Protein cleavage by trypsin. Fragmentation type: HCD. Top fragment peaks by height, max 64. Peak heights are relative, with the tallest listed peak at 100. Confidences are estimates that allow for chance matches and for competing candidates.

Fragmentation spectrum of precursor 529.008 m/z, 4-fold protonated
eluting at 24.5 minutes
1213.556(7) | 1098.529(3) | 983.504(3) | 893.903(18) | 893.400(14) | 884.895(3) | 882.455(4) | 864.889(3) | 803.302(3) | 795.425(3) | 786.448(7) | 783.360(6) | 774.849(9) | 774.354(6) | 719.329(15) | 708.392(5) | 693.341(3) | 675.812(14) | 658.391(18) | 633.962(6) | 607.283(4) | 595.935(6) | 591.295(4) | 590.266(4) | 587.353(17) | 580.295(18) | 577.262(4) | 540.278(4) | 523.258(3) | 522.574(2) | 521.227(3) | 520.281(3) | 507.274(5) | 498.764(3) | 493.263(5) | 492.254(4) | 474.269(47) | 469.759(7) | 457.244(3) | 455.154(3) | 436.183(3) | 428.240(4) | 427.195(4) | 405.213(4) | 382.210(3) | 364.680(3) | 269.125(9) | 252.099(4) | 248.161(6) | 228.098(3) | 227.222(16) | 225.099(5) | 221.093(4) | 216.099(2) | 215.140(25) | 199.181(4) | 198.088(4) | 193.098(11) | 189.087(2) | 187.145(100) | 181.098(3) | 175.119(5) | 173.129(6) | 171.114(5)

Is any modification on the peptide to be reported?
No, none to report.

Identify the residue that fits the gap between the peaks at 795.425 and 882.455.
The gap comes to 87.030. The residue that fits is serine (S), residue mass 87.032.

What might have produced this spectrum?
#1 TLIGYQSHDDTSSKSGSTTK (confidence 0.99)

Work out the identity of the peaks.
171.114 (internal IG); 187.145 (a2); 189.087 (internal TS); 193.098 (internal GY-CO); 198.088 (internal QS-H2O); 215.140 (b2); 216.099 (internal QS); 221.093 (internal GY); 225.099 (internal SH); 248.161 (y2); 436.183 (internal GYQS); 455.154 (internal SHDD); 492.254 (y10++); 493.263 (y5); 522.574 (y15+++); 580.295 (y6); 595.935 (y17+++); 607.283 (y12++); 675.812 (y13++); 708.392 (y7); 719.329 (y14++); 774.354 (y15-H2O++); 774.849 (y15-NH3++); 783.360 (y15++); 795.425 (y8); 864.889 (y16++); 882.455 (y9); 884.895 (y17-NH3++); 893.400 (y17++); 893.903 (y17++ isotope); 983.504 (y10); 1098.529 (y11); 1213.556 (y12)

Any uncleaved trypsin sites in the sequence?
Cleavage did not occur after K14; the total is 1.